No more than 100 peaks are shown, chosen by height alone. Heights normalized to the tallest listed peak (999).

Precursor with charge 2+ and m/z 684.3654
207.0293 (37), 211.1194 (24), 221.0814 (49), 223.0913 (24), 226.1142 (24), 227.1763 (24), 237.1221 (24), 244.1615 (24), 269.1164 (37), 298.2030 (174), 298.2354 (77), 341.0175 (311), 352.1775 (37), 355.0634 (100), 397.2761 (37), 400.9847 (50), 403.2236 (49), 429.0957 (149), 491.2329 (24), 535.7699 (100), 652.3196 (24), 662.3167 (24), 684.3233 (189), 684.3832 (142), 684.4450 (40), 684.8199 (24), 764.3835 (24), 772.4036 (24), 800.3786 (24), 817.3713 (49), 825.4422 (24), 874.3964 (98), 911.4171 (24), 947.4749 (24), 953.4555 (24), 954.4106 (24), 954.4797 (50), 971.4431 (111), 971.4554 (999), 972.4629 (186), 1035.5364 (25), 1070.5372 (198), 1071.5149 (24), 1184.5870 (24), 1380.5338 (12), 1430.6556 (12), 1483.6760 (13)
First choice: AIIVPGNGAGDVER (0.90)
Elemental formula: C58H98N18O20 | Matched intensity: 48% | Cleavages seen: 6 of 13 | From protein: Retinoblastoma binding protein 9 (rbbp9, A0A060VRT6) | Position in protein: 6-19 | Neutral mass: 1366.716 Da | Order not shown by the fragments: A1-I3, G8-D11, V12-R14
Peak assignments:
m/z 403.2236: y3
m/z 352.1775: y7 2+
m/z 817.3713: y8
m/z 874.3964: y9
m/z 971.4554: y10
m/z 1070.5372: y11
m/z 535.7699: y11 2+
m/z 397.2761: b4
m/z 953.4555: y10-H2O
m/z 954.4106: y10-NH3
m/z 947.4749: b11-H2O
m/z 227.1763: internal II
m/z 972.4629: y10 13C

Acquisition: This sample is of Oncorhynchus mykiss origin. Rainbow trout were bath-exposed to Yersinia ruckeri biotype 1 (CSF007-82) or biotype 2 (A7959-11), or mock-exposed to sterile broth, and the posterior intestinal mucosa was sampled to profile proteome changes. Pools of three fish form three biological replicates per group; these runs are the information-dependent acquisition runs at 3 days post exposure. Sample conditions: material: posterior intestinal mucosa; treatment: Yersinia ruckeri biotype 2 (A7959-11) bath exposure; time: 3 days post exposure; extract: FASP tryptic digest. Proteins were digested with trypsin. Measurements were performed with TripleTOF 5600 as the instrument.